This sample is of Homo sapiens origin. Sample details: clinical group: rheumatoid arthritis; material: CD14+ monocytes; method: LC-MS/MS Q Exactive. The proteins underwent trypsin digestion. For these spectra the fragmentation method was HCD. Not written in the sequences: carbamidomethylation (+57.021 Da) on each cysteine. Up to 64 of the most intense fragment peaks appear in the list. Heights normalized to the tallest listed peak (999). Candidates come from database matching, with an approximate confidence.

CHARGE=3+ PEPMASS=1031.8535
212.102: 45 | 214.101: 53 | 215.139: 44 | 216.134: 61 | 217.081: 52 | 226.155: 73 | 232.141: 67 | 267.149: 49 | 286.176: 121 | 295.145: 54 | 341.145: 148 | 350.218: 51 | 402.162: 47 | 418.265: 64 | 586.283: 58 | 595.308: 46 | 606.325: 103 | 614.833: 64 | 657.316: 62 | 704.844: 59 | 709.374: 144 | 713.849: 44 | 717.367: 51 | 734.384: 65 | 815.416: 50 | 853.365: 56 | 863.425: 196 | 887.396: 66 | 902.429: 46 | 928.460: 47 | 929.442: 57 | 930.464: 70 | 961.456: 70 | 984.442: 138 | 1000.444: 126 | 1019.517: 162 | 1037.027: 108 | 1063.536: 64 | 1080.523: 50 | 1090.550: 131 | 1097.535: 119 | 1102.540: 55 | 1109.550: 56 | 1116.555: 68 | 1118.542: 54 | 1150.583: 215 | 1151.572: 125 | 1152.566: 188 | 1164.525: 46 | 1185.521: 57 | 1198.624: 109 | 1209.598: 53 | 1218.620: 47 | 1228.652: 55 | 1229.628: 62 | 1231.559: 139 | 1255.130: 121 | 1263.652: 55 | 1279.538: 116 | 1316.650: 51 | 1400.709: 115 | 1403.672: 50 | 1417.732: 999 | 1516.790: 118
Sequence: AITDGQAGFGNDTLSKVPGISSIEQGMTGLK picked at isotope +1
Certainty: strong
Modified residues: none
Formula: C132H218N36O47S
Monoisotopic mass: 3091.5496 Da
Protein: YTH domain-containing family protein 3 (YTHDF3, Q7Z739)
Taxon: Homo sapiens
Residues the ladder does not order: A1-T3, D4-Q6, G8-K16, P18-G19, S22-I23, G26-M27, T28-K31
Marked peaks:
212.102: 45 (none) | 214.101: 53 (none) | 215.139: 44 (internal-IT) | 216.134: 61 (internal-SK) | 217.081: 52 (internal-TD) | 226.155: 73 (none) | 232.141: 67 (none) | 267.149: 49 (none) | 286.176: 121 (b3) | 295.145: 54 (none) | 341.145: 148 (none) | 350.218: 51 (none) | 402.162: 47 (internal-TDGQ) | 418.265: 64 (y4) | 586.283: 58 (b6) | 595.308: 46 (none) | 606.325: 103 (y6) | 614.833: 64 (none) | 657.316: 62 (b7) | 704.844: 59 (none) | 709.374: 144 (y14(2+)) | 713.849: 44 (none) | 717.367: 51 (y7-NH3) | 734.384: 65 (y7) | 815.416: 50 (none) | 853.365: 56 (none) | 863.425: 196 (y8) | 887.396: 66 (none) | 902.429: 46 (none) | 928.460: 47 (none) | 929.442: 57 (none) | 930.464: 70 (none) | 961.456: 70 (none) | 984.442: 138 (none) | 1000.444: 126 (none) | 1019.517: 162 (none) | 1037.027: 108 (none) | 1063.536: 64 (y10) | 1080.523: 50 (none) | 1090.550: 131 (none) | 1097.535: 119 (none) | 1102.540: 55 (none) | 1109.550: 56 (none) | 1116.555: 68 (none) | 1118.542: 54 (none) | 1150.583: 215 (y11) | 1151.572: 125 (none) | 1152.566: 188 (none) | 1164.525: 46 (none) | 1185.521: 57 (none) | 1198.624: 109 (none) | 1209.598: 53 (y24-H2O(2+)) | 1218.620: 47 (y24(2+)) | 1228.652: 55 (none) | 1229.628: 62 (none) | 1231.559: 139 (none) | 1255.130: 121 (none) | 1263.652: 55 (y12) | 1279.538: 116 (none) | 1316.650: 51 (none) | 1400.709: 115 (y14-NH3) | 1403.672: 50 (none) | 1417.732: 999 (y14) | 1516.790: 118 (y15)